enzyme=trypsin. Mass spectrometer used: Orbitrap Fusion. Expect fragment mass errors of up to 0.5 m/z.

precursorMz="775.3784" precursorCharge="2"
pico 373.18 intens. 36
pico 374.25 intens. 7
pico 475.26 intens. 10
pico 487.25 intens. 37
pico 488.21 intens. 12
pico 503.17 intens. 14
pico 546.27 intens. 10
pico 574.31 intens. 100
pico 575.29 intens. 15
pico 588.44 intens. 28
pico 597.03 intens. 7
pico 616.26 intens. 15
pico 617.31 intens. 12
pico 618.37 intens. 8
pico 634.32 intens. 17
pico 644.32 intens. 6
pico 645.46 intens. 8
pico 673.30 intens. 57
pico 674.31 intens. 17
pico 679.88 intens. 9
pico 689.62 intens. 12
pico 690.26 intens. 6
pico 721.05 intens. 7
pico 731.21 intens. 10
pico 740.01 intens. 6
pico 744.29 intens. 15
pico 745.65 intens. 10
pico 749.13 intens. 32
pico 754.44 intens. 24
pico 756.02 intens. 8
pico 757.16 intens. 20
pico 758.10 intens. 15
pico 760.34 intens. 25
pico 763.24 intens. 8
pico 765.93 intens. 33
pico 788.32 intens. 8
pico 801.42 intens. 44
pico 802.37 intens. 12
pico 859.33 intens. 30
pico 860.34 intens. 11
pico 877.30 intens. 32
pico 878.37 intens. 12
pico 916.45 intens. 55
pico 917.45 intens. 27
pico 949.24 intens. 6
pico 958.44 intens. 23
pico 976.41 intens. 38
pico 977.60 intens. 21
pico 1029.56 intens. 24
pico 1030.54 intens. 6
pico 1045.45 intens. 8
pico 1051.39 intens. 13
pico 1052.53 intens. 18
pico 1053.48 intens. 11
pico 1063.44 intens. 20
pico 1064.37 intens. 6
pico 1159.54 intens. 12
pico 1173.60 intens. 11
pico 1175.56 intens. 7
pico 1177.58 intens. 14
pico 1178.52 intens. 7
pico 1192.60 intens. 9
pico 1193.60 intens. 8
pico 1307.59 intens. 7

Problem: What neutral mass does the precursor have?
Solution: It comes to 1548.742 Da, via (m/z − 1.00728) × 2.

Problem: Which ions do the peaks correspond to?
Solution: y(3) +PTR 373.18, y(4) +N 487.25, y(5) +S 574.31, y(6) +V 673.30, y(7) +A 744.29, y(8) +G 801.42, y(9) +D 916.45, y(10) +L 1029.56, y(11) +Y 1192.60, y(11)^2 597.03, y(12) +D 1307.59, b(5) 634.32, b(6) +D 749.13, b(8) +GA 877.30, b(9) +V 976.41, b(10) +S 1063.44, b(11) +N 1177.58, y(11)-NH3 1175.56, b(4)-H2O 503.17, b(5)-H2O 616.26, b(6)-H2O 731.21, b(7)-H2O 788.32, b(8)-H2O 859.33, b(9)-H2O 958.44, b(10)-H2O 1045.45, b(11)-H2O 1159.54, parent-H2O^2 765.93, y(3) 13C 374.25, y(4) 13C 488.21, y(5) 13C 575.29, y(6) 13C 674.31, y(8) 13C 802.37, b(8)-H2O 13C 860.34, b(8) 13C 878.37, y(9) 13C 917.45, b(9) 13C 977.60, y(10) 13C 1030.54, b(10) 13C 1064.37, b(11) 13C 1178.52, y(11) 13C 1193.60

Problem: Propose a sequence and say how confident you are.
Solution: ELDYLDGAVSNPTR [0.99]